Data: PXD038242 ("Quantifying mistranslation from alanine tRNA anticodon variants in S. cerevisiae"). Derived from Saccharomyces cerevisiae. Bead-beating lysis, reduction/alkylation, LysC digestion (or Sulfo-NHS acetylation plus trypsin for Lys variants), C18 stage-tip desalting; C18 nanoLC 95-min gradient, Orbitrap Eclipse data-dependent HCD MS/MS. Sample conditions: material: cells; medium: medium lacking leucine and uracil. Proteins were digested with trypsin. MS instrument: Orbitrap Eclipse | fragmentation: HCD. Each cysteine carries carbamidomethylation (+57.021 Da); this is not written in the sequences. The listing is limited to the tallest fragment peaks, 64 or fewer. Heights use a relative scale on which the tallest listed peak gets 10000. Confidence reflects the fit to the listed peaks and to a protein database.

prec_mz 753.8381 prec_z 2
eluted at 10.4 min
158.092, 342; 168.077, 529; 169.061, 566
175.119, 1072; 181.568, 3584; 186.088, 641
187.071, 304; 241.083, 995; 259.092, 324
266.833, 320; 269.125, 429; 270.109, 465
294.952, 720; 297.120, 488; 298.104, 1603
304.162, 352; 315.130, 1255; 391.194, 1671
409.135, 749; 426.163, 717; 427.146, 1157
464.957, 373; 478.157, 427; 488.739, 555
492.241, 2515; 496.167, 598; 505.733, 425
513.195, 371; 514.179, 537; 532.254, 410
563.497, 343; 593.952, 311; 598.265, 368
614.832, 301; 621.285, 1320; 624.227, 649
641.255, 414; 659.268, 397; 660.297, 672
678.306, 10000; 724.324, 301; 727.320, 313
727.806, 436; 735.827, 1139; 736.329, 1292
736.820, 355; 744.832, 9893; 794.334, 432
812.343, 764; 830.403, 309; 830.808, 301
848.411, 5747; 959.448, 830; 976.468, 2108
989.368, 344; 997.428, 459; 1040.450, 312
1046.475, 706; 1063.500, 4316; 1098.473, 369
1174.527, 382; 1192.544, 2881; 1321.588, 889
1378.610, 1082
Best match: QGEESQK(ac)GETSER - 0.99
Modifications: acetylation on K7 | Formula: C58H95N19O28 | Share of listed intensity explained: 80% | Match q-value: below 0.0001 | Taxon: Saccharomyces cerevisiae | Neutral mass: 1505.662 Da | Residues the ladder does not order: none
Fragment ions: 158.09 = a2, 168.08 = b2-H2O, 169.06 = b2-NH3, 175.12 = y1, 186.09 = b2, 187.07 = GE internal, 241.08 = EE-H2O internal, 259.09 = EE internal, 297.12 = b3-H2O, 298.10 = b3-NH3, 304.16 = y2, 315.13 = b3, 391.19 = y3, 426.16 = b4-H2O, 427.15 = b4-NH3, 488.74 = y8++, 492.24 = y4, 513.20 = b5-H2O, 514.18 = b5-NH3, 532.25 = y9++, 621.29 = y5, 641.26 = b6-H2O, 659.27 = b6, 660.30 = y6-H2O, 678.31 = y6, 744.83 = precursor-H2O++, 812.34 = b7-NH3, 830.40 = y7-H2O, 848.41 = y7, 959.45 = y8-NH3, 976.47 = y8, 997.43 = b9-H2O, 1046.48 = y9-NH3, 1063.50 = y9, 1098.47 = b10-H2O, 1174.53 = y10-H2O, 1192.54 = y10, 1321.59 = y11, 1378.61 = y12